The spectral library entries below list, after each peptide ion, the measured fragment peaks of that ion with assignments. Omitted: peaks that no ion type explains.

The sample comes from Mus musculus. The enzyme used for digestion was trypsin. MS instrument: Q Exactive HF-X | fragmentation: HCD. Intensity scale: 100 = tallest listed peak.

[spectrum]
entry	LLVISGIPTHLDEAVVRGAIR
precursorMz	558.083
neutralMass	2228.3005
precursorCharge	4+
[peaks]
(175.119,3) <y1>
(185.165,17) <int LV-CO>
(199.180,32) <a2>
(201.123,2) <int IS>
(213.160,8) <int LV>
(227.175,29) <b2>
(240.134,7) <int ISG-H2O>
(251.150,2) <int HL>
(258.144,7) <int ISG>
(326.243,7) <b3>
(357.213,6) <int VISG>
(416.262,2) <y4>
(421.269,2) <y8 2+>
(445.921,10) <y12 3+>
(479.604,2) <y13 3+>
(485.793,6) <y9 2+>
(511.954,31) <y14 3+>
(543.305,5) <y10 2+>
(564.277,3) <int PTHLD>
(597.666,9) <y17 3+>
(599.848,10) <y11 2+>
(635.360,3) <y18 3+>
(659.868,2) <y12-NH3 2+>
(668.379,12) <y12 2+>
(718.899,8) <y13 2+>
(758.422,4) <y14-H2O 2+>
(758.917,7) <y14-NH3 2+>
(767.428,100) <y14 2+>
(823.965,2) <y15 2+>
(852.480,7) <y16 2+>
(887.482,2) <y17-NH3 2+>
(895.996,27) <y17 2+>
(952.540,4) <y18 2+>
Confidence: almost certain

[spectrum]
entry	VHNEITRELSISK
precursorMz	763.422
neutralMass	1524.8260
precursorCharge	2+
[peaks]
(110.072,38) <Imm-H>
(129.102,100) <y1-H2O>
(130.086,24) <y1-NH3>
(147.113,52) <y1>
(187.144,28) <int IT-CO>
(209.140,23) <a2>
(215.139,26) <int IT>
(234.145,47) <y2>
(237.135,88) <b2>
(351.176,19) <b3>
(581.299,28) <b10-H2O 2+>
(590.310,24) <b10 2+>
(690.365,24) <b12 2+>
(713.885,54) <y12 2+>
(1074.570,20) <b9-H2O>
(1179.612,20) <b10>
(1264.700,19) <a11>
(1289.718,65) <y11>
(1292.684,24) <b11>
Confidence: almost certain